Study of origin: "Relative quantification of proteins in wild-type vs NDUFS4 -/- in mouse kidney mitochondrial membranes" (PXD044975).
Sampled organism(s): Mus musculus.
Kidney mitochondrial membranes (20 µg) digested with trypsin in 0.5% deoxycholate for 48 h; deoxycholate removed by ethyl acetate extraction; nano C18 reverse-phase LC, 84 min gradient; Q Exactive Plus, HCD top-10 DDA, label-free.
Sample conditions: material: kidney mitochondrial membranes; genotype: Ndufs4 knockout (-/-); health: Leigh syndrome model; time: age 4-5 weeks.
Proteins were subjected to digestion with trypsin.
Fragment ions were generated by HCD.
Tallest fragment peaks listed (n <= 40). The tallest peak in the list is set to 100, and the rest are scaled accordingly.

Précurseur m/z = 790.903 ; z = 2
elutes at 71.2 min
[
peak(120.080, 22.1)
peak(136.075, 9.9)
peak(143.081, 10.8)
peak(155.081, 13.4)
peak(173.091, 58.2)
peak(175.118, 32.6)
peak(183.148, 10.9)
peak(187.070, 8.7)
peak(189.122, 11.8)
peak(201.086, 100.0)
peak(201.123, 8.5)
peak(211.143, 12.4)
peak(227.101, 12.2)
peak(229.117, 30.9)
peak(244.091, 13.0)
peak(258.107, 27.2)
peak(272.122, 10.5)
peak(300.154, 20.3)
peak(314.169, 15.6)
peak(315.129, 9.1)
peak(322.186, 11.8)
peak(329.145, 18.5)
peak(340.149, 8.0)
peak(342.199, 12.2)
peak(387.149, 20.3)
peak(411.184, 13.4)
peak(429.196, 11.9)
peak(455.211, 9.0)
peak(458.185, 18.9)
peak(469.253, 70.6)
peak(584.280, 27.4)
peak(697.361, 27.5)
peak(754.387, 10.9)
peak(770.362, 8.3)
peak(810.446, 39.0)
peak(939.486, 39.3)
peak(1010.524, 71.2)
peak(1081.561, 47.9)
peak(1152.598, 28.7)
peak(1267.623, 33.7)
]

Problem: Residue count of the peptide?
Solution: The peptide is 14 residues long.

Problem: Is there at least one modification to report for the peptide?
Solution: No modifications to list.

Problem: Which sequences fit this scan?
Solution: AEIDAAAELIDFFR
Reliability: 0.99

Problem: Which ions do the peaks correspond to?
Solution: 120.080 Imm-F, 143.081 AA internal, 173.091 a2, 175.118 y1, 187.070 DA internal, 201.086 b2, 201.123 ID-CO internal, 229.117 ID internal, 258.107 DAA internal, 272.122 AAE internal, 300.154 IDA internal, 314.169 b3, 322.186 y2, 329.145 DAAA internal, 342.199 LID internal, 411.184 b4-H2O, 429.196 b4, 469.253 y3, 584.280 y4, 697.361 y5, 810.446 y6, 939.486 y7, 1010.524 y8, 1081.561 y9, 1152.598 y10, 1267.623 y11

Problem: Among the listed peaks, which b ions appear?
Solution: b2, b3 and b4.

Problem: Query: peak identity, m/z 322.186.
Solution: m/z 322.186 is due to y2, that is, the last 2 residues (FR), charge 1+.